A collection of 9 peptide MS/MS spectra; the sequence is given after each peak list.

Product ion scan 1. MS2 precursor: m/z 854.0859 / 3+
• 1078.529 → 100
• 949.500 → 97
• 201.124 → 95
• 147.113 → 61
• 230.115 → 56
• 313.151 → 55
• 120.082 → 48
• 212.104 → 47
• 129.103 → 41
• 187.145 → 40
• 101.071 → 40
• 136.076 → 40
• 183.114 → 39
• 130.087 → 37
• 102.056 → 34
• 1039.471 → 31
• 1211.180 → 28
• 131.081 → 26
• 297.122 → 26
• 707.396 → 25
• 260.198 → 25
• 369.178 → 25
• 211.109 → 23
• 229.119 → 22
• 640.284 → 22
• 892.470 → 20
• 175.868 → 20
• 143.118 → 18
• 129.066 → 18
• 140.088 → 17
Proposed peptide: EVGTGYFDAVTQTIEGGQSSTTALK, probable
Backbone bonds with an ion: 8 of 24
Stretches of unproven order: E1-V2, G3-V10, T11-I14, G17-Q18, S19-A23
Peak labels: 101.071 immonium Q, 102.056 a1, 120.082 immonium F, 129.103 y1-H2O, 130.087 y1-NH3, 136.076 immonium Y, 147.113 y1, 201.124 a2, 211.109 b2-H2O, 212.104 int(TQ-H2O), 229.119 b2, 230.115 int(TQ), 260.198 y2, 369.178 b4-H2O, 707.396 y7, 892.470 y9, 949.500 y10, 1039.471 b10, 1078.529 y11

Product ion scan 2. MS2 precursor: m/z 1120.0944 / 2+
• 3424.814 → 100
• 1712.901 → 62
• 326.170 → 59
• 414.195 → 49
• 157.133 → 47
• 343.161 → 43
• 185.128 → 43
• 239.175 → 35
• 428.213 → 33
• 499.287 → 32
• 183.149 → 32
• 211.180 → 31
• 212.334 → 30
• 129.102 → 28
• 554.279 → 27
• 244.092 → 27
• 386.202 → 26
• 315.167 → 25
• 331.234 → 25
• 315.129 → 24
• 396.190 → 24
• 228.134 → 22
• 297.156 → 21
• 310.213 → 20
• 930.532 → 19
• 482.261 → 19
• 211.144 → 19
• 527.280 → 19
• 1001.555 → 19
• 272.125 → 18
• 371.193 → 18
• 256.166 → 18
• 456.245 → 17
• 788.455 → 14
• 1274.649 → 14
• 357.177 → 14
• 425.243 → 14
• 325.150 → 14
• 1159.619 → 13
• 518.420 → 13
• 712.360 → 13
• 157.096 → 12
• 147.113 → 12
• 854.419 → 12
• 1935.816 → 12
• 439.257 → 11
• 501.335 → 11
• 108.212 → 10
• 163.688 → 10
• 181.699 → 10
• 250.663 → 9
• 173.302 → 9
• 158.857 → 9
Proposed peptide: AIADGVPLDLDSAAAAEASAVALK, confident
Backbone bonds with an ion: 13 of 23
Stretches of unproven order: A1-I2, P7-L10, S12-A13, E17-S19, A20-V21, A22-L23
Peak labels: 129.102 y1-H2O, 147.113 y1, 157.133 a2, 185.128 b2, 244.092 int(ADG), 256.166 b3, 272.125 int(DGV), 310.213 int(VPL), 326.170 int(PLD), 331.234 y3, 343.161 int(ADGV), 357.177 int(IADG), 371.193 b4, 428.213 b5, 439.257 int(PLDL), 499.287 a6, 501.335 y5, 527.280 b6, 554.279 int(PLDLD), 788.455 y8, 930.532 y10, 1001.555 y11, 1159.619 y13, 1274.649 y14, 1712.901 y18

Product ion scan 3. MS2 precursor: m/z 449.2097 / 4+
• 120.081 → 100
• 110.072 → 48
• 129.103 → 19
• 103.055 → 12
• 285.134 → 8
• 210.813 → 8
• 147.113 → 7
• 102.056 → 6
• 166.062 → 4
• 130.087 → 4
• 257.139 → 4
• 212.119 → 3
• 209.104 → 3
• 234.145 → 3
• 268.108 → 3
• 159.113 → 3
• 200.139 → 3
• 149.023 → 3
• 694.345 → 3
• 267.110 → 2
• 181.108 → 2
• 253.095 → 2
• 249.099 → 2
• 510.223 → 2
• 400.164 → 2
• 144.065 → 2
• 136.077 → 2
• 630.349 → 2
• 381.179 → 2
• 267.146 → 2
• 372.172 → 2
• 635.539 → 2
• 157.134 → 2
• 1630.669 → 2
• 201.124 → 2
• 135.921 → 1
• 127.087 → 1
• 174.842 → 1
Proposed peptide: FFHDTSVEHAIEM(+15.99)SK, probable
Backbone bonds with an ion: 5 of 14
Stretches of unproven order: F1-H9, A10-I11
Peak labels: 102.056 immonium E, 110.072 immonium H, 120.081 immonium F, 129.103 y1-H2O, 130.087 y1-NH3, 147.113 y1, 181.108 int(HA-CO), 209.104 int(HA), 234.145 y2, 249.099 int(EH-H2O), 253.095 int(HD), 257.139 int(FH-CO), 267.110 int(EH), 267.146 a2, 285.134 int(FH), 381.179 y3, 400.164 int(FHD), 510.223 y4, 630.349 y6-CH4SO, 694.345 y6

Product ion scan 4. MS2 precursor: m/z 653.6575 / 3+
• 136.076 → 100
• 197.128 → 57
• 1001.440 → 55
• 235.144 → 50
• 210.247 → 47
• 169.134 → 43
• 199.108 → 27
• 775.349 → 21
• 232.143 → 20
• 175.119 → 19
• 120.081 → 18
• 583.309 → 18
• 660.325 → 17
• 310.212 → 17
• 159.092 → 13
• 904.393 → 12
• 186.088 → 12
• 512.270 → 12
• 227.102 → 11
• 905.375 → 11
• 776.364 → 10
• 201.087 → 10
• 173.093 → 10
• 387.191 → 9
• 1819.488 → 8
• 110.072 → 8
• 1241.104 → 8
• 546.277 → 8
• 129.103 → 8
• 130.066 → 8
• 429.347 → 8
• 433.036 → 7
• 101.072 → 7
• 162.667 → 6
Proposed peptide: YVPVISDALPEDNWQGR, probable
Backbone bonds with an ion: 7 of 16
Stretches of unproven order: Y1-L9, W14-Q15
Peak labels: 101.072 immonium Q, 136.076 immonium Y, 159.092 immonium W, 169.134 int(VP-CO), 175.119 y1, 186.088 int(QG), 197.128 int(VP), 199.108 int(PE-CO), 227.102 int(PE), 232.143 y2, 235.144 a2, 310.212 int(PVI), 387.191 int(ISDA), 512.270 int(PVISD), 546.277 y4, 583.309 int(PVISDA), 660.325 y5, 775.349 y6, 904.393 y7, 1001.440 y8

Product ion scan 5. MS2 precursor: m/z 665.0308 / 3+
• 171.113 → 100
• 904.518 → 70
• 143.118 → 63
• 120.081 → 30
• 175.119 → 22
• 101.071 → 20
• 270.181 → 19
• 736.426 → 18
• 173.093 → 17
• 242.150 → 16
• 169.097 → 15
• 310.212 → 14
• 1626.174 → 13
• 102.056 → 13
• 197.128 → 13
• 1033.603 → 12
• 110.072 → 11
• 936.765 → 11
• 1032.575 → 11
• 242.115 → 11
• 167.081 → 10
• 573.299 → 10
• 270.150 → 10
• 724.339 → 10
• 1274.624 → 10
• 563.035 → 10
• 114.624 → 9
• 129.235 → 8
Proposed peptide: VAVATGTITM(+15.99)QPATFTLVR, probable
Backbone bonds with an ion: 6 of 18
Stretches of unproven order: V1-A2, A4-M10, P12-A13, T14-V18
Peak labels: 101.071 immonium Q, 120.081 immonium F, 143.118 a2, 169.097 int(PA), 171.113 b2, 173.093 int(AT), 175.119 y1, 242.150 int(AVA), 270.181 b3, 736.426 y6, 904.518 y8, 1032.575 y9

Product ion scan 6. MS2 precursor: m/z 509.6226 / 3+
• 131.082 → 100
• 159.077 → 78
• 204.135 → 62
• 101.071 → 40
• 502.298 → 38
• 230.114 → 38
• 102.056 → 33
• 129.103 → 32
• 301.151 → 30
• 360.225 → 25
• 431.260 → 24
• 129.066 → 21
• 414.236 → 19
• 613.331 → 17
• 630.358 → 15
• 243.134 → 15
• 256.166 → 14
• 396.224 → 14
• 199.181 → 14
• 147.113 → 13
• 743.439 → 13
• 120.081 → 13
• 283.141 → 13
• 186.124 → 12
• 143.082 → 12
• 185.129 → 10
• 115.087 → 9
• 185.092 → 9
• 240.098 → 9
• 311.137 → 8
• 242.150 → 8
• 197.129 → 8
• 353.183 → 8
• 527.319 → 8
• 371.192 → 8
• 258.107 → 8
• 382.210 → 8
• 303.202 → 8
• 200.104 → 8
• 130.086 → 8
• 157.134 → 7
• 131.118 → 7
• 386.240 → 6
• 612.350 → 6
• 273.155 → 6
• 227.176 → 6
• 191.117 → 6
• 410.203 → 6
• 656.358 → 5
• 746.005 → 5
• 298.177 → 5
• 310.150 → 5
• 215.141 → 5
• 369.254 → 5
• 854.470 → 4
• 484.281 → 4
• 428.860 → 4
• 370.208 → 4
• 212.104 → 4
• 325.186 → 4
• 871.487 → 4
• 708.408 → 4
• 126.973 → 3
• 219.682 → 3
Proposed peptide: SAAALLEQLQAAGVGK, confident
Backbone bonds with an ion: 14 of 15
Stretches of unproven order: S1-A2
Peak labels: 101.071 immonium Q, 102.056 immonium E, 115.087 int(AA-CO), 129.066 int(AG), 129.103 y1-H2O, 130.086 y1-NH3, 131.082 a2, 143.082 int(AA), 147.113 y1, 157.134 int(AL-CO), 159.077 b2, 185.129 int(AL), 186.124 y2-H2O, 199.181 int(LL-CO), 200.104 int(QA), 204.135 y2, 212.104 b3-H2O, 215.141 int(LE-CO), 227.176 int(LL), 230.114 b3, 240.098 int(EQ-H2O), 242.150 int(QL), 243.134 int(LE), 256.166 int(AAL), 258.107 int(EQ), 273.155 a4, 283.141 b4-H2O, 301.151 b4, 303.202 y3, 353.183 int(LEQ-H2O), 360.225 y4, 370.208 int(QLQ), 371.192 int(LEQ), 386.240 a5, 396.224 b5-H2O, 414.236 b5, 431.260 y5, 502.298 y6, 527.319 b6, 613.331 y7-NH3, 630.358 y7, 656.358 b7, 743.439 y8, 854.470 y9-NH3, 871.487 y9

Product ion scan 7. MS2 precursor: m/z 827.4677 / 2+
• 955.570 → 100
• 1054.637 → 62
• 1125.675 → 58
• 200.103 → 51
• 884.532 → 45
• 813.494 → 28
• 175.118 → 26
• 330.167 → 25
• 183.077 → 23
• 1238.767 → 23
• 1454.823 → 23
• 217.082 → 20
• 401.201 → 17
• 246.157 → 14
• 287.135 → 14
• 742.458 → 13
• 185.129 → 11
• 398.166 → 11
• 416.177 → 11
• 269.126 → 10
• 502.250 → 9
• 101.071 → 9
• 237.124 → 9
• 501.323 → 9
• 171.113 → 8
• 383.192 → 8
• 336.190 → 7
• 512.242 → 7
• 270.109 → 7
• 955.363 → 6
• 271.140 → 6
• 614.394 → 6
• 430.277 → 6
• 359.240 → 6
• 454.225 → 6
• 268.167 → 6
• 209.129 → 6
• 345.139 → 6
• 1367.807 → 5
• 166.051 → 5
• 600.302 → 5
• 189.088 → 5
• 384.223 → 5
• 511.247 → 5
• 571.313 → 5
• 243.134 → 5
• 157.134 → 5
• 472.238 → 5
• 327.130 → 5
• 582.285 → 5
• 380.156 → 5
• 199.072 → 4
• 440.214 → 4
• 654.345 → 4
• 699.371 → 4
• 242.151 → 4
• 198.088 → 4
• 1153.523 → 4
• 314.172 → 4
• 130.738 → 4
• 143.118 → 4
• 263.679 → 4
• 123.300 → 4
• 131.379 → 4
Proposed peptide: AQSELAVAAAQLAAIAR, confident
Backbone bonds with an ion: 14 of 16
Stretches of unproven order: A1-Q2, L12-A13
Peak labels: 101.071 immonium Q, 143.118 int(AV-CO), 157.134 int(LA-CO), 171.113 int(AV), 175.118 y1, 183.077 b2-NH3, 185.129 int(LA), 189.088 int(SE-CO), 199.072 int(SE-H2O), 200.103 b2, 217.082 int(SE), 242.151 int(QL), 243.134 int(EL), 246.157 y2, 269.126 b3-H2O, 270.109 b3-NH3, 271.140 int(AAQ), 287.135 b3, 314.172 int(ELA), 327.130 int(QSE-H2O), 330.167 int(SEL), 345.139 int(QSE), 359.240 y3, 384.223 int(AAQL), 398.166 b4-H2O, 401.201 int(SELA), 416.177 b4, 430.277 y4, 511.247 b5-H2O, 512.242 b5-NH3, 582.285 b6-H2O, 600.302 b6, 614.394 y6, 699.371 b7, 742.458 y7, 813.494 y8, 884.532 y9, 955.570 y10, 1054.637 y11, 1125.675 y12, 1238.767 y13, 1367.807 y14, 1454.823 y15

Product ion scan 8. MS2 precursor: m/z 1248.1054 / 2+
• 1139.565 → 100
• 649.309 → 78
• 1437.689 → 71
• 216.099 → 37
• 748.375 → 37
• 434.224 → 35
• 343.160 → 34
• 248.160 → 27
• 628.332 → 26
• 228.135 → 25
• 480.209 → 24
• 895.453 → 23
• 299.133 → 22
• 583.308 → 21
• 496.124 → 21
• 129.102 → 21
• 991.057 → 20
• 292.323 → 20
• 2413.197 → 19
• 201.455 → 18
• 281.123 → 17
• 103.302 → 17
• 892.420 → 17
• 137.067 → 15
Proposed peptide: ATLDNINTTNPSNPFFVSQGETK, probable
Backbone bonds with an ion: 8 of 22
Stretches of unproven order: A1-I6, N7-N10, P11-N13, P14-F15, S18-Q19, G20-E21, T22-K23
Peak labels: 129.102 y1-H2O, 216.099 int(NT), 228.135 int(NI), 248.160 y2, 281.123 int(NPS-H2O), 299.133 int(NPS), 343.160 int(LDN), 434.224 y4, 628.332 b6, 649.309 y6, 748.375 y7, 895.453 y8, 1139.565 y10, 1437.689 y13

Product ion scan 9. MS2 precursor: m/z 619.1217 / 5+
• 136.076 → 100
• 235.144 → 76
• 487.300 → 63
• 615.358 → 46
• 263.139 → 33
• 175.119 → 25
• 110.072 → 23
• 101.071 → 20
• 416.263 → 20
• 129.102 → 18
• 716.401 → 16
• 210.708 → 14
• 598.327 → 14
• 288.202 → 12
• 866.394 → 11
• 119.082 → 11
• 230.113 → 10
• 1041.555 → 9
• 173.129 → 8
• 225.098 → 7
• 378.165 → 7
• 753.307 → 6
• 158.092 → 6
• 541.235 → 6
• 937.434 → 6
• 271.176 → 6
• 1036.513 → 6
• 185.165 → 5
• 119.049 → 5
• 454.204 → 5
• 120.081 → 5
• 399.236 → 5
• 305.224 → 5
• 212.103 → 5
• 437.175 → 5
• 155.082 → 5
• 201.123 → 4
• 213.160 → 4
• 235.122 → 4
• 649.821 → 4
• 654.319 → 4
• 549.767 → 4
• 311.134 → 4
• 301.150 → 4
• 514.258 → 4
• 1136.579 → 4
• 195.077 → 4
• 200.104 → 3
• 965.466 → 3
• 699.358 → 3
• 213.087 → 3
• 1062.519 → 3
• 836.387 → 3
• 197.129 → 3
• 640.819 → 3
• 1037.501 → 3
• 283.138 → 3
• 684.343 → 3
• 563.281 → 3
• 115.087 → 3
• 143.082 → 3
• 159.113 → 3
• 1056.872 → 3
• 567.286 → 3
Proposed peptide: YVDGKPHSVDTVVLSTQHSPDITQAQIR, probable
Backbone bonds with an ion: 13 of 27
Stretches of unproven order: Y1-V2, G4-K5, P6-D10, T11-V12, L14-S19, P20-I22
Peak labels: 101.071 immonium Q, 110.072 immonium H, 136.076 immonium Y, 158.092 y1-NH3, 173.129 int(TV-CO), 175.119 y1, 185.165 int(VL-CO), 200.104 int(QA), 201.123 int(TV), 212.103 int(TQ-H2O), 213.087 int(PD), 213.160 int(VL), 225.098 int(HS), 230.113 int(TQ), 235.144 a2, 263.139 b2, 271.176 y2-NH3, 288.202 y2, 301.150 int(DGK), 378.165 b3, 399.236 y3-NH3, 416.263 y3, 437.175 int(HSPD), 454.204 int(STQH), 487.300 y4, 549.767 b10++, 563.281 b5, 598.327 y5-NH3, 615.358 y5, 640.819 b12-H2O++, 649.821 b12++, 684.343 b19+++, 699.358 b13++, 716.401 y6, 1041.555 y9

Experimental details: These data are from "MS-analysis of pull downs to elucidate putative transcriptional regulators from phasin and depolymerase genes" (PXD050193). The specimen is from Cupriavidus necator H16. The protease here was trypsin. Recorded on Q Exactive HF. Fragment peaks have been charge-reduced to 1+ wherever their charge could be determined.